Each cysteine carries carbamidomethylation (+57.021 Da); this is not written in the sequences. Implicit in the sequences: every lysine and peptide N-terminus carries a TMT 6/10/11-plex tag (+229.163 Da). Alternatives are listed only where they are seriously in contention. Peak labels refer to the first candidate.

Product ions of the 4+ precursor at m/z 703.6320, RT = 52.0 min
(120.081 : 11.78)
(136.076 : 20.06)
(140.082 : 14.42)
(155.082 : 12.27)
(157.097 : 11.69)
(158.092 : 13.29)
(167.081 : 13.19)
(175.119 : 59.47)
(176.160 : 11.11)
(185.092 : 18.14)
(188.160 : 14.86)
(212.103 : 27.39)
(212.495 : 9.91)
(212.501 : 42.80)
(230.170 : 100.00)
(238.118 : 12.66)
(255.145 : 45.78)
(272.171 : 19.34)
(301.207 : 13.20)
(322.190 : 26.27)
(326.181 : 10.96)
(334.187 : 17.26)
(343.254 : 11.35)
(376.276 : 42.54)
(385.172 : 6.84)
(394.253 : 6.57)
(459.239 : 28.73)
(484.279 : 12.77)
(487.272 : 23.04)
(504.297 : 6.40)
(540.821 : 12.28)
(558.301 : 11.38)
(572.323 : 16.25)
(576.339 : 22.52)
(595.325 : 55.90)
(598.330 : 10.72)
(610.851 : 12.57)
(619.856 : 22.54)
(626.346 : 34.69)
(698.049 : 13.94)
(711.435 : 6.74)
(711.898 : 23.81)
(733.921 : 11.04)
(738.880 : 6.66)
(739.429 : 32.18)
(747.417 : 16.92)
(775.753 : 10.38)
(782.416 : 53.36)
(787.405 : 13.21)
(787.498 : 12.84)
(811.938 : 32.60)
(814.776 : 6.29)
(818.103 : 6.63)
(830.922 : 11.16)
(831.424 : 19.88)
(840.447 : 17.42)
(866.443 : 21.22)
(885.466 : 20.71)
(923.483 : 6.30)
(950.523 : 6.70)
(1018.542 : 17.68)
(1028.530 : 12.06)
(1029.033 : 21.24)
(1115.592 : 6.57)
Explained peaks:
| m/z | ion |
|---|---|
| 175.12 | y1 |
| 272.17 | y2 |
| 598.33 | y6 |
| 782.42 | y8 |
| 595.33 | y12++ |
| 738.88 | y15++ |
| 787.41 | y16++ |
| 830.92 | y17++ |
| 866.44 | y18++ |
| 1028.53 | y21++ |
| 775.75 | y23+++ |
| 301.21 | b1 |
| 487.27 | b3 |
| 322.19 | b4++ |
| 484.28 | b7++ |
| 540.82 | b8++ |
| 576.34 | b9++ |
| 619.86 | b10++ |
| 711.90 | b12++ |
| 747.42 | b13++ |
| 811.94 | b14++ |
| 840.45 | b15++ |
| 158.09 | y1-NH3 |
| 255.15 | y2-NH3 |
| 326.18 | y3-NH3 |
| 1018.54 | y10-NH3 |
| 1115.59 | y11-NH3 |
| 558.30 | y11-NH3++ |
| 626.35 | b4-NH3 |
| 739.43 | b5-NH3 |
| 950.52 | b7-NH3 |
| 610.85 | b10-H2O++ |
| 155.08 | GP internal |
| 157.10 | SP-CO internal |
| 167.08 | SP-H2O internal |
| 185.09 | SP internal |
| 212.10 | PN internal |
| 385.17 | PSAE internal |
| 230.17 | intact tag |
| 831.42 | y17++ isotope |
| 1029.03 | y21++ isotope |
Best match: AADRLPNLASPSAEGPPRPSPGTAPR [99%]
Modified residues: only the fixed ones
Formula: C118[13C]4H200N37[15N]O38
Mass error: -0.0 ppm
Explained intensity: 72%
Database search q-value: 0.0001
Protein: Target of Myb1 membrane trafficking protein (Tom1, O88746)
Neutral mass: 2810.499 Da
Residues the ladder does not order: A2-D3, P6-N7, P16-R18, P19-S20, P21-A24

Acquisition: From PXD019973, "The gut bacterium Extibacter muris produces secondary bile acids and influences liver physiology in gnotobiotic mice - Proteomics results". Sample from Mus musculus. The protein sample was treated with trypsin for digestion. MS instrument: Q Exactive HF.